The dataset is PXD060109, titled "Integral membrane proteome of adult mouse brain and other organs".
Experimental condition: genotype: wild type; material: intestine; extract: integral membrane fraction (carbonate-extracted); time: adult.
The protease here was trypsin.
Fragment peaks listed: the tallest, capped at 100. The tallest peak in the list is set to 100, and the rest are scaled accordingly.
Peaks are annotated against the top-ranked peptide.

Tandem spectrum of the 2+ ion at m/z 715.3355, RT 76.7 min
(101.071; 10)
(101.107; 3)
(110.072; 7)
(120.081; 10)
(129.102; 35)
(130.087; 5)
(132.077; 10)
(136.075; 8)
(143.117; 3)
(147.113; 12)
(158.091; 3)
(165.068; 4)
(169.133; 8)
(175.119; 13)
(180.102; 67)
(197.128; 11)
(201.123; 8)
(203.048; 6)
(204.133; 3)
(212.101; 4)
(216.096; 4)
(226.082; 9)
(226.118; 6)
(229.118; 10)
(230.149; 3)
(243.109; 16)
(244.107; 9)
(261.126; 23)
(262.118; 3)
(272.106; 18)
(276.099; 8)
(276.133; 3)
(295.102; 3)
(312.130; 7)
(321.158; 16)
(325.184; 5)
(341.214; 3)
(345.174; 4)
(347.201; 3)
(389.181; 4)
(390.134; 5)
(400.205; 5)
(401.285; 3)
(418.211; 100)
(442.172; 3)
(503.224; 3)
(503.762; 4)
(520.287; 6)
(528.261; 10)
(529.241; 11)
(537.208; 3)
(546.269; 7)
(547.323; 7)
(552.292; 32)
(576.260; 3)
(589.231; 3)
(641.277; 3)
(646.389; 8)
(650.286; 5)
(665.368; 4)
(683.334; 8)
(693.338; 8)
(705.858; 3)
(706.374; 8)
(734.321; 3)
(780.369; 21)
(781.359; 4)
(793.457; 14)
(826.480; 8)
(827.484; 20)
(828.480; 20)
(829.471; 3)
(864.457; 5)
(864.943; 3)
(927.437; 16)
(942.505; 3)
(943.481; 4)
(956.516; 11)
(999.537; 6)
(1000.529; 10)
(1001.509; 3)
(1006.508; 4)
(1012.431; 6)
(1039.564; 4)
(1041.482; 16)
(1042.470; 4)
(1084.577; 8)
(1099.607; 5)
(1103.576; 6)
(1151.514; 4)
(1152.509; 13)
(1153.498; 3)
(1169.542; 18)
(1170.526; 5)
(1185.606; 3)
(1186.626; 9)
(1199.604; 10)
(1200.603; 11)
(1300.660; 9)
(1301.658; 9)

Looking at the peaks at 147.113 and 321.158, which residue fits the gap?
A gap of 174.045 fits cysteine (C) with propionamide, residue mass 174.046.

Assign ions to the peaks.
mz,ion
147.113,y(1) +K
321.158,y(2) +C[+71.0371]
418.211,y(3) +P
546.269,y(4) +Q
693.338,y(5) +F
780.369,y(6) +S
927.437,y(7) +F
1041.482,y(8) +N
1169.542,y(9) +Q
261.126,b(2) +IM[+15.9949]
389.181,b(3) +Q
503.224,b(4) +N
129.102,y(1)-H2O
130.087,y(1)-NH3
528.261,y(4)-H2O
529.241,y(4)-NH3
1152.509,y(9)-NH3
197.128,b(2)-CH4SO
325.184,b(3)-CH4SO
683.334,precursor-CH4SO++
537.208,internal M[+15.9949]QNF
101.071,Q immonium
101.107,K immonium
120.081,F immonium

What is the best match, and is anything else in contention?
IM[+15.9949]QNFSFQPC[+71.0371]K (probable)